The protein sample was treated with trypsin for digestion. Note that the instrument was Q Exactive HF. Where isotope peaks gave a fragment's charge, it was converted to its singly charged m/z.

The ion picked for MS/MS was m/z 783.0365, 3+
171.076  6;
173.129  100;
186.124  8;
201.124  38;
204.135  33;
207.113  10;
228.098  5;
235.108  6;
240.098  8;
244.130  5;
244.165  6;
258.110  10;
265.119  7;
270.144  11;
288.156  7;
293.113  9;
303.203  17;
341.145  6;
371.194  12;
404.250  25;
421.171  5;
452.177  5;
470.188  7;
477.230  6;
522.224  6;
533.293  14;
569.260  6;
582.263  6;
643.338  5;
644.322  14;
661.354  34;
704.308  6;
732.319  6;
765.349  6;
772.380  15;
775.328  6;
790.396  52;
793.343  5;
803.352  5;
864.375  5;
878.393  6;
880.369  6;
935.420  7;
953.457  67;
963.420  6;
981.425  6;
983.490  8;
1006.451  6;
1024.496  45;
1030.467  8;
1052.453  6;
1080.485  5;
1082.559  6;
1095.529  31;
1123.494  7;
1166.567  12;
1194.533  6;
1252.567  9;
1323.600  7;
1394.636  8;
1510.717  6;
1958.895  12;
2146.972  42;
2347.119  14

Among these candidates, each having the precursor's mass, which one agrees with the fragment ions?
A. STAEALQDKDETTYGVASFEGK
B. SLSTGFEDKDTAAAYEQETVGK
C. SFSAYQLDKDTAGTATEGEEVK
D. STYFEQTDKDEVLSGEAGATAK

Best fit: B
The b and y ion matches total 2 for A, 21 for B, 1 for C and 0 for D.

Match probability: 99%
Peaks accounted for:
173.129  a2
186.124  y2-H2O
201.124  b2
204.135  y2
207.113  int. AY-CO
235.108  int. AY
240.098  int. EQ-H2O
244.130  int. DK
258.110  int. EQ
265.119  int. YE-CO
270.144  b3-H2O
288.156  b3
293.113  int. YE
303.203  y3
371.194  b4-H2O
404.250  y4
421.171  int. YEQ
477.230  y8++
533.293  y5
582.263  b11-H2O++
643.338  y6-H2O
644.322  y6-NH3
661.354  y6
772.380  y7-H2O
790.396  y7
953.457  y8
963.420  b18-H2O++
1024.496  y9
1030.467  y19++
1080.485  b10
1095.529  y10
1166.567  y11
1252.567  b12
1323.600  b13
1394.636  b14
1510.717  y14
1958.895  y18
2146.972  y20